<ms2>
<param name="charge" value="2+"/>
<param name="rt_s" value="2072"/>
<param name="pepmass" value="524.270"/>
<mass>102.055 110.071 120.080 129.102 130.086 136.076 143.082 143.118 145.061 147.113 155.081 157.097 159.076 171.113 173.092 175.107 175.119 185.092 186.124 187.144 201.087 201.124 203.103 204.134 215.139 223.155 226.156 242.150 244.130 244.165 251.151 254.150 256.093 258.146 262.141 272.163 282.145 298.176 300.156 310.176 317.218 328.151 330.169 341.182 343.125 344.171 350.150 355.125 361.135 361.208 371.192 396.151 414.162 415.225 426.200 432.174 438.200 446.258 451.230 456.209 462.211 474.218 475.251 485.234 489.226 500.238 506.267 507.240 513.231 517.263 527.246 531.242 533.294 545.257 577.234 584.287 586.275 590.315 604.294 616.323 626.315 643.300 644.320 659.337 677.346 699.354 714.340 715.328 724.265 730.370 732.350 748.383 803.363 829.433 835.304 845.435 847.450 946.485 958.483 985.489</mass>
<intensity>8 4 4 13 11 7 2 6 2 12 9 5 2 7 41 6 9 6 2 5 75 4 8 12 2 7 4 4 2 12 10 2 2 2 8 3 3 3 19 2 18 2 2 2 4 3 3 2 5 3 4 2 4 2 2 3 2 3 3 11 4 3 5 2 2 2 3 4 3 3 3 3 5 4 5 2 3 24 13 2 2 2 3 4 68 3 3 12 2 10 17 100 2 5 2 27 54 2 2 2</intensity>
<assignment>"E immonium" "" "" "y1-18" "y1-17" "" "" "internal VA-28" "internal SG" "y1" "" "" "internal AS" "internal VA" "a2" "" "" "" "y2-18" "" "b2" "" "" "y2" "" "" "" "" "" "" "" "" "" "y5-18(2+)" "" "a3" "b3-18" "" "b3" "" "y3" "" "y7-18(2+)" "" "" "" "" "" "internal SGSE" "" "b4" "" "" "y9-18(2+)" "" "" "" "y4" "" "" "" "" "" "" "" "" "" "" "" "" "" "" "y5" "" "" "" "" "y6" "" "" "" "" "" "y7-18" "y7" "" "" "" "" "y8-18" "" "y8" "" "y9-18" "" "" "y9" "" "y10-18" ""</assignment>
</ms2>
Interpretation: AEVASGSELGK
Estimated confidence: 99%
Monoisotopic mass: 1046.5244 Da; Explained intensity: 62%; Backbone bonds with an ion: 9 of 10; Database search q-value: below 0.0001; From protein: Adenylate kinase (Ak2, A0A1B6F5R1); Order not fixed by the main ion series: A1-E2

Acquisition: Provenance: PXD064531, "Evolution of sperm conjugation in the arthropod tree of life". Sample details: organism: Cuerna striata; material: spermatostyles (pooled from several males); extract: SDS-PAGE gel slice, in-gel tryptic digest; fraction: gel slice 4. For digestion, trypsin was used. Acquisition instrument: Orbitrap Fusion Lumos.